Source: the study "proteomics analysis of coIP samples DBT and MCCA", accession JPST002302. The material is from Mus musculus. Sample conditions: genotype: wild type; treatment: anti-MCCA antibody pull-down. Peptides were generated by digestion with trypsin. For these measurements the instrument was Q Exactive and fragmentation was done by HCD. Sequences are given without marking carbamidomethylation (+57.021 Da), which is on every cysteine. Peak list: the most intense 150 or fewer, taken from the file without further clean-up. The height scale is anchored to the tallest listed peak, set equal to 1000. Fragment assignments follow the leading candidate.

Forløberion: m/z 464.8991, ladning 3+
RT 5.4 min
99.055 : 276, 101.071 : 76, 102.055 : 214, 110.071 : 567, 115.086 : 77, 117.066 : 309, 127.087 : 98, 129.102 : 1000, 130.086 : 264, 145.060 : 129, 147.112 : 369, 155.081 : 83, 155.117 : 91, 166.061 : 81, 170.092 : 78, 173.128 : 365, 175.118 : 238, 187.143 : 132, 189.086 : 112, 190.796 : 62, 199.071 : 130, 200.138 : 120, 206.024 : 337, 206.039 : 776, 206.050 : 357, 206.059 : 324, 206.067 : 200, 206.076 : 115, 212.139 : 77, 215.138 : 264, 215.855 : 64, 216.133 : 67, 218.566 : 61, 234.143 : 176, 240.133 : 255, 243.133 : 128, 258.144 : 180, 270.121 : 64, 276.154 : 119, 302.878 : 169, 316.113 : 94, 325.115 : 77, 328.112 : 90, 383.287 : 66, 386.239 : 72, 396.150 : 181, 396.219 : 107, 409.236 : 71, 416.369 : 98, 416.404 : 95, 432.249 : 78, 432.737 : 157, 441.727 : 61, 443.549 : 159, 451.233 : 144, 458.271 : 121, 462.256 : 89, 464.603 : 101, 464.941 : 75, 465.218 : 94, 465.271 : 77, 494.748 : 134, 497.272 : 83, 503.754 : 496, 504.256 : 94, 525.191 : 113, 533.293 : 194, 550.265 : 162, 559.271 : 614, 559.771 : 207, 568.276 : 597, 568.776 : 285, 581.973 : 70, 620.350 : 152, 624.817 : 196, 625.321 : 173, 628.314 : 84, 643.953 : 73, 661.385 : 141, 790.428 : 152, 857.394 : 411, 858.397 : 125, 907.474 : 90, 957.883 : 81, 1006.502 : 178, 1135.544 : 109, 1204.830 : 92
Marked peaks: y(1) at 147.112 | y(2) at 276.154 | y(4) at 533.293 | y(5) at 661.385 | y(6) at 790.428 | y(8) at 1006.502 | y(8)++ at 503.754 | y(9) at 1135.544 | y(9)++ at 568.276 | y(10)++ at 624.817 | b(2) at 145.060 | b(3) at 258.144 | b(10)++ at 559.271 | y(1)-H2O at 129.102 | y(1)-NH3 at 130.086 | y(3)-H2O at 386.239 | y(7)-H2O++ at 451.233 | y(8)-H2O++ at 494.748 | b(3)-H2O at 240.133 | b(10)-H2O++ at 550.265 | a(2) at 117.066 | immonium E at 102.055 | y(8)++ iso1 at 504.256 | b(10)++ iso1 at 559.771 | y(9)++ iso1 at 568.776 | y(10)++ iso1 at 625.321
Putative peptide: GSIESEEKEKEK, high
Modified residues: none
Calculated monoisotopic mass: 1391.6780 Da
Precursor mass error: -1.8 ppm
Intensity explained: 43%
Backbone bonds with an ion: 8 of 11
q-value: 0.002
Protein: Arginyl-tRNA--protein transferase 1 (Ate1, Q9Z2A5)
Species: Mus musculus